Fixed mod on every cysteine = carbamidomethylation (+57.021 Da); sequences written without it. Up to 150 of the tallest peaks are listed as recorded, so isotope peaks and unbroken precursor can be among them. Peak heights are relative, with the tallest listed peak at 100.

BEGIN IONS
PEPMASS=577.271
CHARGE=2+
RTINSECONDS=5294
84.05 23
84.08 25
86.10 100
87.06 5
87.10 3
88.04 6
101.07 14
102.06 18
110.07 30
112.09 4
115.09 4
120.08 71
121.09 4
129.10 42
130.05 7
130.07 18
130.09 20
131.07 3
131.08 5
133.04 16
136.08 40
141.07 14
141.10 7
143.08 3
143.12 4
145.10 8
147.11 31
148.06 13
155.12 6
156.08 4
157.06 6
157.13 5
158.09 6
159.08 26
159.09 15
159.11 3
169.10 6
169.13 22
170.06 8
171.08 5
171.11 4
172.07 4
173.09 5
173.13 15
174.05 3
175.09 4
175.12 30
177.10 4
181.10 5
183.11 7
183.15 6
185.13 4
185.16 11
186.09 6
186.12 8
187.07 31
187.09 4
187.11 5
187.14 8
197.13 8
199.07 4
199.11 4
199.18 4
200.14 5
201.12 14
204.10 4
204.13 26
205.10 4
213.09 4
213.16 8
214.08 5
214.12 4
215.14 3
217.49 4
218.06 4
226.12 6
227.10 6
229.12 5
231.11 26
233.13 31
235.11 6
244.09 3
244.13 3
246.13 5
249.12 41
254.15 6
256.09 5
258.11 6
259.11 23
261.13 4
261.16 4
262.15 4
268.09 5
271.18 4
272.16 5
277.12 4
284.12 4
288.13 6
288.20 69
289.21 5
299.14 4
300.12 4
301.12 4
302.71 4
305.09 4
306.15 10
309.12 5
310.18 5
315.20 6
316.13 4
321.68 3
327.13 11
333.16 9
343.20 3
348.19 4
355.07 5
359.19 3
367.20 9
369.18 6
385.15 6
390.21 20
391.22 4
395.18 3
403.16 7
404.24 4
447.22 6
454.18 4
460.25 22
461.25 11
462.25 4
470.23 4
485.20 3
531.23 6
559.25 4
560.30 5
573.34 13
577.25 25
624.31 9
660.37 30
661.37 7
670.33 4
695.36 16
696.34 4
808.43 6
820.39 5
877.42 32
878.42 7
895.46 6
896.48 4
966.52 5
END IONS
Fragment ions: y1+ +R (175.12), y2+ +L (288.20), y4+ +GD (460.25), y5+ +L (573.34), y6+ +S (660.37), y8+ +GC (877.42), b2+ +EF (277.12), y1-NH3+ (158.09), y2-NH3+ (271.18), y6-H2O++ (321.68), b2-H2O+ (259.11), b3-H2O+ (316.13), a1+ (102.06), a2+ (249.12), a3+ (306.15), int. GCS (305.09), E-H2O immonium (84.05), L/I immonium (86.10), D immonium (88.04), R-NH3 immonium (112.09), F immonium (120.08), C(cam) immonium (133.04), L/I immonium 13C (87.10), F immonium 13C (121.09), y2+ 13C (289.21), y4+ 13C (461.25), y4+ 13C2 (462.25), y6+ 13C (661.37), y8+ 13C (878.42)
What it could be: {"EFGCSLGDLR": "secure"}
Matched intensity: 36%
Bonds covered: 6 of 9
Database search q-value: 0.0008
Taxon: Caenorhabditis elegans

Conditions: The study covers Caenorhabditis elegans and Homo sapiens. The peptides come from proteins digested with trypsin. Data were collected with HCD fragmentation on Q Exactive HF.